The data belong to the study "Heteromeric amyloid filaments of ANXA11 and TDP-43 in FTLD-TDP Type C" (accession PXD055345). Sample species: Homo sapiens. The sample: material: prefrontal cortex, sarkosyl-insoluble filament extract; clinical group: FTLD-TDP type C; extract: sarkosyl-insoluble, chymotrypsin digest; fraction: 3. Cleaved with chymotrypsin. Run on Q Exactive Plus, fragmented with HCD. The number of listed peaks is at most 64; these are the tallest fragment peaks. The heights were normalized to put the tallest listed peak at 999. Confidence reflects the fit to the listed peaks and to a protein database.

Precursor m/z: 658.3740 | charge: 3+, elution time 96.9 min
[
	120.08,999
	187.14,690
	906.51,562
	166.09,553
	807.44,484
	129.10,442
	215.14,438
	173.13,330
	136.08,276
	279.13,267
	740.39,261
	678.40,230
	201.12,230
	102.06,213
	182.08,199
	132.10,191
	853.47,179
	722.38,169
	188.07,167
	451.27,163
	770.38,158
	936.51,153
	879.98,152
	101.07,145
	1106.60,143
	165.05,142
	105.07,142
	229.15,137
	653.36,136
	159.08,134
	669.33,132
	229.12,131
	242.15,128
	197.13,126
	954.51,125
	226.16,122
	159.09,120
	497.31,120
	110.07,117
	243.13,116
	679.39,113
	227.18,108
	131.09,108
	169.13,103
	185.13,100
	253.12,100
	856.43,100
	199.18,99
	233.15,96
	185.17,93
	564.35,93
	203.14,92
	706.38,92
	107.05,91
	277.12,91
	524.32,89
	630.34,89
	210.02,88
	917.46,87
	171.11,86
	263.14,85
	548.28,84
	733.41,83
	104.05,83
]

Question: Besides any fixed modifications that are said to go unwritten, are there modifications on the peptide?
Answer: No modifications to list.

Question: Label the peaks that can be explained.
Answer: 182.08 y1, 451.27 y3, 564.35 y4, 678.40 y5, 807.44 y6, 906.51 y7, 1106.60 y9, 879.98 y15++, 215.14 b2, 497.31 b5, 954.51 b9, 197.13 b2-H2O, 936.51 b9-H2O, 187.14 a2, 524.32 int. PKGQL, 653.36 int. PKGQLE, 101.07 Imm-Q, 102.06 Imm-E, 136.08 Imm-Y

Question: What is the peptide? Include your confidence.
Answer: TLPKGQLESIVENIRIY, high